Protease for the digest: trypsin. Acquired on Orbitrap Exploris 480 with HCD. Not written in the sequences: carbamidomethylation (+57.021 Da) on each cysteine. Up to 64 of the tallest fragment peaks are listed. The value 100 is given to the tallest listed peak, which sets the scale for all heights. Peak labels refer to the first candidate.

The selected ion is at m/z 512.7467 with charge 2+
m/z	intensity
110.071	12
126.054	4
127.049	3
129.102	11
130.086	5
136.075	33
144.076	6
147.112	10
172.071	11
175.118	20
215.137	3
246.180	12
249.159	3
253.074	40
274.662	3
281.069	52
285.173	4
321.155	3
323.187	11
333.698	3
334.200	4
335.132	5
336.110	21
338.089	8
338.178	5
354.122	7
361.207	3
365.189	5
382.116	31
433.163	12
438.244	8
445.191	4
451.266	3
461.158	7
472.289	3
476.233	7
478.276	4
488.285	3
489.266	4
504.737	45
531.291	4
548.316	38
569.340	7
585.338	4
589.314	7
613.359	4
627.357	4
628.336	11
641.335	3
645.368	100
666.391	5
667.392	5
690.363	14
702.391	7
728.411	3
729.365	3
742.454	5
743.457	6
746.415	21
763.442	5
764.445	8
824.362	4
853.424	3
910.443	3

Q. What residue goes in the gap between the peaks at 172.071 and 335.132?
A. gap=163.061; residue=tyrosine (Y); residue mass=163.063

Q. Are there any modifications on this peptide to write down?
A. No.

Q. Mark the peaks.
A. 129.102 y(1)-H2O, 130.086 y(1)-NH3, 136.075 immonium Y, 144.076 a(2), 147.112 y(1), 172.071 b(2), 246.180 y(2), 335.132 b(3), 361.207 y(3), 476.233 y(4), 589.314 y(5), 690.363 y(6), 853.424 y(7), 910.443 y(8)

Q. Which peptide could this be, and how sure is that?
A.
1) NGYTLDDVK	99%

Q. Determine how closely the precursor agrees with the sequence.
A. The calculated m/z is 512.7509, so the error is -8.2 ppm.

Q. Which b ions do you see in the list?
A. b2 and b3.

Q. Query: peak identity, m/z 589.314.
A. The annotation at m/z 589.314 is y(5), which stands for the last 5 residues (LDDVK), charge 1+.

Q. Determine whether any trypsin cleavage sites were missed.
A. Count: 0.